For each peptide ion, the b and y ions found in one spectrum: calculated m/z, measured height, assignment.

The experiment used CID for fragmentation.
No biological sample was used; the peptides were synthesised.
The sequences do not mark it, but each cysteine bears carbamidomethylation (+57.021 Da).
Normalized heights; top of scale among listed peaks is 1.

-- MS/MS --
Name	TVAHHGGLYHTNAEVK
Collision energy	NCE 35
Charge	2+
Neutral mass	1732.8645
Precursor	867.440
mz | rel. int. | ion
:--- | :--- | :---
246.18 | 0.07 | y2
409.22 | 0.59 | b4
546.28 | 0.58 | b5
560.30 | 0.60 | y5
603.30 | 0.27 | b6
660.32 | 0.38 | b7
661.35 | 0.57 | y6
663.33 | 0.81 | y12++
731.86 | 0.68 | y13++
767.38 | 0.15 | y14++
773.41 | 0.33 | b8
798.41 | 0.86 | y7
936.47 | 0.23 | b9
961.47 | 0.83 | y8
1073.53 | 0.42 | b10
1074.56 | 0.71 | y9
1131.58 | 0.58 | y10
1174.58 | 0.10 | b11
1188.60 | 1.00 | y11
1288.62 | 0.37 | b12
1325.66 | 0.62 | y12
1462.72 | 0.12 | y13
1488.70 | 0.36 | b14

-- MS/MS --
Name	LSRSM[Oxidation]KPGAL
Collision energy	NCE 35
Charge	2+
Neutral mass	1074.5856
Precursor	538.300
mz | rel. int. | ion
:--- | :--- | :---
201.12 | 0.03 | b2
203.14 | 0.06 | y2
243.16 | 0.01 | y5++
260.16 | 0.02 | y3
296.15 | 0.01 | b5++
357.21 | 0.93 | y4
357.22 | 0.93 | b3
360.19 | 0.02 | y7++
360.20 | 0.02 | b6++
408.72 | 0.08 | b7++
437.23 | 0.17 | b8++
438.24 | 0.03 | y8++
444.26 | 0.05 | b4
472.75 | 0.67 | b9++
481.76 | 1.00 | y9++
485.31 | 0.08 | y5
591.29 | 0.16 | b5
632.34 | 0.02 | y6
719.38 | 0.96 | y7
719.39 | 0.96 | b6
816.44 | 0.02 | b7
873.46 | 0.02 | b8
875.48 | 0.01 | y8
944.50 | 0.02 | b9
962.51 | 0.01 | y9

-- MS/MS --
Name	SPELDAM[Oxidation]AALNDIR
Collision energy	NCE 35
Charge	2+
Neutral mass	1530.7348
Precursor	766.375
mz | rel. int. | ion
:--- | :--- | :---
288.20 | 0.30 | y2
314.13 | 0.23 | b3
386.72 | 0.02 | y7++
403.23 | 0.26 | y3
427.22 | 0.14 | b4
460.24 | 0.03 | y8++
495.76 | 0.01 | y9++
517.27 | 0.82 | y4
542.25 | 0.37 | b5
553.27 | 0.03 | y10++
609.81 | 0.03 | y11++
613.28 | 0.25 | b6
630.36 | 0.97 | y5
674.33 | 0.13 | y12++
701.39 | 0.95 | y6
722.86 | 0.26 | y13++
760.32 | 0.01 | b7
772.43 | 0.49 | y7
831.36 | 0.33 | b8
902.39 | 0.45 | b9
919.47 | 0.58 | y8
990.50 | 0.72 | y9
1015.48 | 0.44 | b10
1105.53 | 1.00 | y10
1129.52 | 0.17 | b11
1218.61 | 0.35 | y11
1244.55 | 0.21 | b12
1347.66 | 0.11 | y12
1357.63 | 0.17 | b13
1444.71 | 0.01 | y13

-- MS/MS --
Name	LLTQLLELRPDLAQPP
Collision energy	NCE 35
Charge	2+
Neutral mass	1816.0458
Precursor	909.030
mz | rel. int. | ion
:--- | :--- | :---
328.22 | 0.02 | b3
525.30 | 0.07 | y5
569.37 | 0.01 | b5
640.33 | 0.02 | y6
681.39 | 0.04 | y12++
682.45 | 0.01 | b6
703.42 | 0.02 | b12++
737.38 | 0.29 | y7
802.97 | 0.09 | b14++
811.49 | 0.07 | b7
851.50 | 0.54 | b15++
852.49 | 0.14 | y15++
893.48 | 0.05 | y8
924.58 | 0.02 | b8
1006.57 | 0.09 | y9
1080.68 | 0.30 | b9
1248.69 | 0.01 | y11
1405.84 | 0.02 | b12
1476.88 | 0.08 | b13
1604.94 | 1.00 | b14

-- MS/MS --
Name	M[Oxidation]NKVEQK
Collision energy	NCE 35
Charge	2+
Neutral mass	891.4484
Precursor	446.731
mz | rel. int. | ion
:--- | :--- | :---
147.11 | 0.19 | y1
262.09 | 0.65 | b2
275.17 | 1.00 | y2
373.21 | 0.50 | y6++
390.18 | 0.09 | b3
404.21 | 0.59 | y3
489.25 | 0.13 | b4
503.28 | 0.28 | y4
618.29 | 0.36 | b5
631.38 | 0.22 | y5
746.35 | 0.13 | b6

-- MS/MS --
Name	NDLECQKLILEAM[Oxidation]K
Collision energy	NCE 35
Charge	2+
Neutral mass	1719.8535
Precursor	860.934
mz | rel. int. | ion
:--- | :--- | :---
294.15 | 0.08 | y2
343.16 | 0.13 | b3
365.19 | 0.20 | y3
417.24 | 0.03 | y7++
444.70 | 0.02 | b7++
472.20 | 0.10 | b4
481.29 | 0.01 | y8++
494.23 | 0.18 | y4
501.24 | 0.01 | b8++
545.32 | 0.02 | y9++
557.78 | 0.01 | b9++
607.31 | 0.37 | y5
614.32 | 0.03 | b10++
625.34 | 0.12 | y10++
632.23 | 0.06 | b5
678.85 | 0.03 | b11++
689.86 | 0.11 | y11++
714.36 | 0.59 | b12++
720.40 | 0.24 | y6
746.40 | 1.00 | y12++
760.29 | 0.09 | b6
787.88 | 0.04 | b13++
803.91 | 0.09 | y13++
833.48 | 0.38 | y7
888.39 | 0.08 | b7
961.58 | 0.19 | y8
1001.47 | 0.25 | b8
1089.63 | 0.09 | y9
1114.56 | 0.52 | b9
1227.64 | 0.29 | b10
1249.66 | 0.23 | y10
1356.68 | 0.27 | b11
1378.71 | 0.12 | y11
1427.72 | 0.14 | b12
1491.79 | 0.01 | y12
1574.76 | 0.03 | b13

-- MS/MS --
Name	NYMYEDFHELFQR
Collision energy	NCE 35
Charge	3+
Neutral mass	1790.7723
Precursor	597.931
mz | rel. int. | ion
:--- | :--- | :---
175.12 | 0.01 | y1
278.11 | 0.09 | b2
282.17 | 0.01 | y4++
303.18 | 0.01 | y2
409.15 | 0.06 | b3
415.22 | 0.01 | y6++
450.25 | 0.01 | y3
488.75 | 0.10 | y7++
546.27 | 0.02 | y8++
550.71 | 0.01 | b8++
563.33 | 0.07 | y4
610.79 | 0.06 | y9++
615.23 | 0.01 | b9++
671.77 | 0.01 | b10++
692.32 | 0.38 | y10++
692.37 | 0.38 | y5
701.26 | 0.01 | b5
745.31 | 0.01 | b11++
757.84 | 1.00 | y11++
809.34 | 0.01 | b12++
816.29 | 0.01 | b6
829.43 | 0.01 | y6
839.37 | 0.04 | y12++
963.36 | 0.01 | b7
976.50 | 0.01 | y7
1091.53 | 0.01 | y8
1100.41 | 0.01 | b8
1229.46 | 0.01 | b9
1342.54 | 0.01 | b10
1383.63 | 0.01 | y10

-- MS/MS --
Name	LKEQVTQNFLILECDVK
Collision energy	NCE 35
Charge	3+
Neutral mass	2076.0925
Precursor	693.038
mz | rel. int. | ion
:--- | :--- | :---
242.19 | 0.06 | b2
246.18 | 0.02 | y2
261.12 | 0.02 | y4++
361.21 | 0.03 | y3
371.23 | 0.03 | b3
382.19 | 0.06 | y6++
414.23 | 0.01 | b7++
438.73 | 0.08 | y7++
495.27 | 0.14 | y8++
499.29 | 0.01 | b4
521.24 | 0.22 | y4
544.79 | 0.29 | b9++
598.36 | 0.16 | b5
601.33 | 0.52 | b10++
625.83 | 0.05 | y10++
650.28 | 0.76 | y5
657.87 | 0.76 | b11++
699.40 | 0.04 | b6
714.42 | 0.24 | b12++
740.38 | 0.08 | y12++
763.37 | 1.00 | y6
778.94 | 0.15 | b13++
789.91 | 0.03 | y13++
827.46 | 0.21 | b7
853.94 | 0.06 | y14++
858.95 | 0.10 | b14++
876.45 | 0.86 | y7
916.47 | 0.18 | b15++
941.51 | 0.05 | b8
966.00 | 0.26 | b16++
989.53 | 0.32 | y8
1088.57 | 0.08 | b9
1136.60 | 0.02 | y9
1201.66 | 0.12 | b10
1250.64 | 0.01 | y10
1314.74 | 0.02 | b11
1378.70 | 0.01 | y11